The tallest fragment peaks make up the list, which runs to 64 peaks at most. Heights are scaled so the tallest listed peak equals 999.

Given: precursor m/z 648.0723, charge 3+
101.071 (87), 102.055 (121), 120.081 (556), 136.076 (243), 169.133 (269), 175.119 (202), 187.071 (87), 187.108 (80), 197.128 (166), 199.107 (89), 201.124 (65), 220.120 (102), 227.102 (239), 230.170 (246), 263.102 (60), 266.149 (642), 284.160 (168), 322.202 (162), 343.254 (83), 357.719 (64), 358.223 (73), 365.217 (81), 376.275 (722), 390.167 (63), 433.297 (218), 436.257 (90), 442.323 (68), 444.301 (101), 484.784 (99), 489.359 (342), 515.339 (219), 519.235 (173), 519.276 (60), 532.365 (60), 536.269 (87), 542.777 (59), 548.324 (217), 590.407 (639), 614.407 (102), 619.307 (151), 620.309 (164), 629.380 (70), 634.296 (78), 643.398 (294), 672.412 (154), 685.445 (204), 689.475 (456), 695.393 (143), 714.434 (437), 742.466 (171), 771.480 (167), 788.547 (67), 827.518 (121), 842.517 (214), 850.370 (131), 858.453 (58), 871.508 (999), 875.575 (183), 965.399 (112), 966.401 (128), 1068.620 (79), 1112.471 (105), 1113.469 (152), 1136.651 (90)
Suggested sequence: (tmt)-LVTAAGEPVSVVTLK(tmt) (99%)
Mods: a TMT 6/10/11-plex tag on the N-terminus and a TMT 6/10/11-plex tag on K15 | Elemental formula: C83[13C]8H158N18[15N]2O25 | Calculated monoisotopic mass: 1941.1916 Da | Mass error: +1.8 ppm | Cleavages seen: 12 of 14 | Measured neutral mass: 1941.195 Da
Marked peaks: immonium E (102.06); intact tag (230.17); internal-PVS-H2O (266.15); internal-PVS (284.16); b(1) (343.25); y(1) (376.28); b(2) (442.32); y(2) (489.36); y(3) (590.41); b(4) (614.41); y(10)^2 (629.38); b(5) (685.45); y(4) (689.48); b(6) (742.47); y(5) (788.55); b(7) (871.51); y(6) (875.58); b(10)-H2O (1136.65)
Probably mixed in: (tmt)-TLAQALFDSEDNMVR [z=3] - y(1) (175.12); b(2) (444.30); b(3) (515.34); y(5) (634.30); b(4) (643.40); b(5) (714.43); b(6) (827.52); y(7) (850.37); y(8) (965.40); y(9) (1112.47)

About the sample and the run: The origin of the sample is Oceanidesulfovibrio marinus. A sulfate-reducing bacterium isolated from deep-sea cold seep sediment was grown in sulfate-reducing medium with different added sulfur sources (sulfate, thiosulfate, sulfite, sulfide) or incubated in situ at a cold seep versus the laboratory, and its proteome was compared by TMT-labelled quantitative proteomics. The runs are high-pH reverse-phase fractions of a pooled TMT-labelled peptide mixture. The sample: run type: fraction series; strain: CS1; material: cells. Digestion: trypsin. Recorded with HCD fragmentation (instrument: Q Exactive Plus).